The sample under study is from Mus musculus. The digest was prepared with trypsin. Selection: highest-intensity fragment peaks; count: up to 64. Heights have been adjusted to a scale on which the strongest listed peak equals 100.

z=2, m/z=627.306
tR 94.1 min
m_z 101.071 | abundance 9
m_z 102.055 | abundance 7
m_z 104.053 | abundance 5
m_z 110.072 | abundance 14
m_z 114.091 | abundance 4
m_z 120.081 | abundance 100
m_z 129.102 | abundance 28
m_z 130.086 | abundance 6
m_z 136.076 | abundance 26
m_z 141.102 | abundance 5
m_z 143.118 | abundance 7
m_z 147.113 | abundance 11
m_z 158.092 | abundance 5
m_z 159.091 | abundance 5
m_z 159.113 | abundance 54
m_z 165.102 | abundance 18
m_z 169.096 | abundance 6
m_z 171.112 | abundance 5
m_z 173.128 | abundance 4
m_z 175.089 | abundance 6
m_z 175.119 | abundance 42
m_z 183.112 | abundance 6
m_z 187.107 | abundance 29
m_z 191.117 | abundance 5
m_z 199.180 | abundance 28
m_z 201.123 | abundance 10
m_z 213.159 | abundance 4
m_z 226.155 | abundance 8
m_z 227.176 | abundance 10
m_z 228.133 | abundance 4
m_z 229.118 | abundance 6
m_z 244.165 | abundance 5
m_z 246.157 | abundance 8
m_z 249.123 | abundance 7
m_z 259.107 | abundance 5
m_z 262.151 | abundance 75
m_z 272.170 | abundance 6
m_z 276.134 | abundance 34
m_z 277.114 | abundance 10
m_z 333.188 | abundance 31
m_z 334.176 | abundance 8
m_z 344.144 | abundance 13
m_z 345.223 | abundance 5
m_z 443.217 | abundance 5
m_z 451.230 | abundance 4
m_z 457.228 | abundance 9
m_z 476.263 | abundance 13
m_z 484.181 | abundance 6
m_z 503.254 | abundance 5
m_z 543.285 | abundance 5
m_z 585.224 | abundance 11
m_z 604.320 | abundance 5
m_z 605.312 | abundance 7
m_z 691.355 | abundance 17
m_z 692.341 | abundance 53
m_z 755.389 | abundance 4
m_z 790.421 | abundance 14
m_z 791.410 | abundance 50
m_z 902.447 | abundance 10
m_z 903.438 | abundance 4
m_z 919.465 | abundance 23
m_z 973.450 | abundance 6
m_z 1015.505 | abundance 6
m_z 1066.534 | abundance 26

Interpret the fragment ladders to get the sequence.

The precursor at m/z 627.306 with charge 2+ has a neutral mass of 1252.597 Da.

y ladder (C-terminus first), start = water + proton (19.018):
y1 175.119: +156.101 = R
y2 262.151: +87.032 = S
y3 333.188: +71.037 = A
y4 484.181: +150.993 = C(+47.98)
y5 585.224: +101.043 = T
Last y ion to whole peptide (MH+): 668.38 = an unassigned stretch

b series (read from the N-terminus; start 1.007, a proton):
b2 227.176: +226.169 = maybe L/I + L/I
b4 457.228: +230.052 = maybe D + D

Joining the ladders at b 457.228 and y 585.224: 212.16 = a gap (could be L/I + V, in either order)

That gives [gap 226.169][gap 230.052][gap 212.16]TC[+47.9847]ASR; these steps do not settle the rest.

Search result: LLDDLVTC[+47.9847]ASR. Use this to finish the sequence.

LL weighs 226.168, for the gap of 226.169.
DD weighs 230.054, for the gap of 230.052.
LV weighs 212.152, for the gap of 212.16.
The peptide's calculated mass is 1252.597 Da.

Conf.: probable
Identified fragments:
mz,ion
158.09,y1-NH3
175.12,y1
199.18,a2
227.18,b2
262.15,y2
333.19,y3
344.14,internal-LDD
457.23,b4
484.18,y4
585.22,y5